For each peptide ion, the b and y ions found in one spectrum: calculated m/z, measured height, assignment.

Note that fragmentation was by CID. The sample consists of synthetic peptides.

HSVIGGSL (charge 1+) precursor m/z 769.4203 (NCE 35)
638.326;999 = b7
632.361;180 = y7
551.294;470 = b6
545.329;260 = y6
494.272;370 = b5
446.261;190 = y5
437.251;699 = b4
333.177;60 = y4
324.167;420 = b3
276.155;340 = y3
225.098;150 = b2

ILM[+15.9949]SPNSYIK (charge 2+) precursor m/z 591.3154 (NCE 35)
1068.539;46 = y9
1035.518;151 = b9
955.455;999 = y8
922.434;93 = b8
808.420;987 = y7
759.371;23 = b7
721.388;290 = y6
672.339;35 = b6
534.773;569 = y9++
510.292;46 = y4
478.231;604 = y8++
461.243;139 = b4
423.260;58 = y3
404.714;12 = y7++
374.211;232 = b3
361.198;35 = y6++
312.671;23 = y5++
260.197;58 = y2
227.175;209 = b2

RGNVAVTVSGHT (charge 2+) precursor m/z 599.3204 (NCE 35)
1041.532;22 = y11
941.516;877 = b10
884.495;311 = b9
797.463;477 = b8
771.400;33 = y8
700.362;55 = y7
698.394;144 = b7
539.791;999 = b11++
521.270;33 = y11++
500.246;78 = y5
498.278;122 = b5
471.262;22 = b10++
442.751;22 = b9++
427.241;33 = b4
401.178;166 = y4
399.235;33 = b8++
349.701;11 = b7++
314.146;55 = y3
257.124;100 = y2

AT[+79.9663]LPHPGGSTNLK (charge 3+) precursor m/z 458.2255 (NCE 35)
773.415;80 = y8
754.328;50 = b7
697.307;20 = b6
676.362;30 = y7
651.316;110 = y12++
619.341;20 = y6
613.782;10 = b12++
600.254;110 = b5
562.320;40 = y5
560.809;629 = y11++
557.240;10 = b11++
504.267;839 = y10++
500.218;100 = b10++
475.287;20 = y4
449.695;90 = b9++
406.179;50 = b8++
387.211;999 = y8++
377.668;40 = b7++
374.240;170 = y3
366.142;50 = b3
349.157;70 = b6++
338.685;10 = y7++
310.174;10 = y6++
300.631;130 = b5++
260.197;20 = y2
253.058;50 = b2
147.113;20 = y1

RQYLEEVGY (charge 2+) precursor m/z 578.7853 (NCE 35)
975.489;420 = b8
918.468;999 = b7
872.404;30 = y7
819.400;350 = b6
709.340;20 = y6
690.357;190 = b5
596.256;60 = y5
561.314;160 = b4
488.248;360 = b8++
467.214;120 = y4
459.738;260 = b7++
448.230;30 = b3
410.203;40 = b6++
338.171;150 = y3
285.167;20 = b2
239.103;500 = y2
182.081;160 = y1